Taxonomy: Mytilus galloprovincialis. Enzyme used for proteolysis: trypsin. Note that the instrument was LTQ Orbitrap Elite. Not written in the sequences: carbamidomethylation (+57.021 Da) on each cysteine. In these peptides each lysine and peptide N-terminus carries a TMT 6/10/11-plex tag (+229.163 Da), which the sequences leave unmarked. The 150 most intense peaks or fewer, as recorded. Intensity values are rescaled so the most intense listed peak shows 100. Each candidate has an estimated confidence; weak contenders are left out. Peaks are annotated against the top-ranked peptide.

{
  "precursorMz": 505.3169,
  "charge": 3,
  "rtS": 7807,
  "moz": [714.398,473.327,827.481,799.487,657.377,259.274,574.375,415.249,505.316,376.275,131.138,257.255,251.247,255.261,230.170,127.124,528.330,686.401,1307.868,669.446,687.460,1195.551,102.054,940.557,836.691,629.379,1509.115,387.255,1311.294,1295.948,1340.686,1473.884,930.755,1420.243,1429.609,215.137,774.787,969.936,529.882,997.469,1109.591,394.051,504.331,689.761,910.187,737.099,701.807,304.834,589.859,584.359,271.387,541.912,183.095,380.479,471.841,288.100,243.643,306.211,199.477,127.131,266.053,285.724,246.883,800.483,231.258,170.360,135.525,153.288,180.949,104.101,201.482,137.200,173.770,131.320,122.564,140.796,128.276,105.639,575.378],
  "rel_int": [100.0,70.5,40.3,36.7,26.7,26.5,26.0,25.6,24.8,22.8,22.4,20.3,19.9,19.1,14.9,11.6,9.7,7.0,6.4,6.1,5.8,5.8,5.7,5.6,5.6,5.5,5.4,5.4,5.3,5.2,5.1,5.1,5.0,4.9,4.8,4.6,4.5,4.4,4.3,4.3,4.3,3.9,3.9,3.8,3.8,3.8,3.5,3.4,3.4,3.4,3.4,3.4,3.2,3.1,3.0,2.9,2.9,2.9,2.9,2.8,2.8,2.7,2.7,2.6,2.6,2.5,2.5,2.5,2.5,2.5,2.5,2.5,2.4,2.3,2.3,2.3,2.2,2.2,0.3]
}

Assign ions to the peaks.
376.275 (y1 +K), 473.327 (y2 +P), 574.375 (y3 +T), 687.460 (y4 +I), 415.249 (b2 +GQ), 528.330 (b3 +L), 657.377 (b4 +E), 714.398 (b5 +G), 827.481 (b6 +L), 940.557 (b7 +I), 669.446 (y4-H2O), 387.255 (a2), 629.379 (a4), 686.401 (a5), 799.487 (a6), 505.316 (precursor³⁺), 215.137 (int(IT)), 102.054 (Imm-E), 230.170 (cleaved tag), 127.124 (reporter ion), 127.131 (reporter ion), 131.138 (reporter ion), 575.378 (y3+i)

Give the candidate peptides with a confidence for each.
  GQLEGLITPK, very high, 99%

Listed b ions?
b2, b3, b4, b5, b6 and b7.